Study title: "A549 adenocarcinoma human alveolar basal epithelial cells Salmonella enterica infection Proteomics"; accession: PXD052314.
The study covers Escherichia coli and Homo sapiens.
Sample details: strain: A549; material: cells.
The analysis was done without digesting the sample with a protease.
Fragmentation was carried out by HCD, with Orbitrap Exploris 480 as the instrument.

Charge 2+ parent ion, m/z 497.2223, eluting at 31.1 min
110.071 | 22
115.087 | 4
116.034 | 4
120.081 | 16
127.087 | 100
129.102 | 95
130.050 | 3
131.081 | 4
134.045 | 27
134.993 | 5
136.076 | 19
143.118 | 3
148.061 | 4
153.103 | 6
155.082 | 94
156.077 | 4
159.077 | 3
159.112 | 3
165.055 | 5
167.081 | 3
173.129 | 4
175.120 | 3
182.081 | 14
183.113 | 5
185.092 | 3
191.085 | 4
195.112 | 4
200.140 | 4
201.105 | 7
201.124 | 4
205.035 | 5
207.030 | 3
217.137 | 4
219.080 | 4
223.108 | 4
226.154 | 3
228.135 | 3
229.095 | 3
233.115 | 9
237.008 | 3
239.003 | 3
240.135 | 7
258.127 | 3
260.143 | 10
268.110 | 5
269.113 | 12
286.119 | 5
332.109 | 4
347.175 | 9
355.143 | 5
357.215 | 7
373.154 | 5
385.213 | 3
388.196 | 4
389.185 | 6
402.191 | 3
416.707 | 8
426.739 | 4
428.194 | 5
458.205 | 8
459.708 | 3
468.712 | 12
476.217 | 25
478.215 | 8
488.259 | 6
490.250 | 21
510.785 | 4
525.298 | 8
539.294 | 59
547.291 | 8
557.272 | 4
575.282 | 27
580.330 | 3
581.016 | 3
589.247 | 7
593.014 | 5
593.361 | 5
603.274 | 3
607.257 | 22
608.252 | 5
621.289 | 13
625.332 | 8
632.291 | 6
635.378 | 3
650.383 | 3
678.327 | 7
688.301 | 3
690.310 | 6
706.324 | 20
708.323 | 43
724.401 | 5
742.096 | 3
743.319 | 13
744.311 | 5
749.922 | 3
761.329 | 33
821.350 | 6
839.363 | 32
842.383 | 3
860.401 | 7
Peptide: GPMSMKEVD, firm
PTMs: none; Molecular formula: C40H68N10O15S2; Theoretical neutral mass: 992.4307 Da; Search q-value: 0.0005
Peaks accounted for:
116.034,y1-H2O
127.087,a2
134.045,y1
155.082,b2
191.085,internal MS-CO
219.080,internal MS
233.115,y2
258.127,a3
260.143,internal MK
268.110,b3-H2O
286.119,b3
347.175,internal SMK
355.143,b4-H2O
357.215,internal KEV
373.154,b4
389.185,internal MKE
459.708,y8-H2O 2+
468.712,y8 2+
476.217,internal SMKE
478.215,internal MSMK
490.250,y4
621.289,y5
632.291,b6
690.310,y6-H2O
708.323,y6
743.319,b7-H2O
744.311,b7-NH3
761.329,b7
821.350,y7-H2O
839.363,y7
842.383,b8-H2O
860.401,b8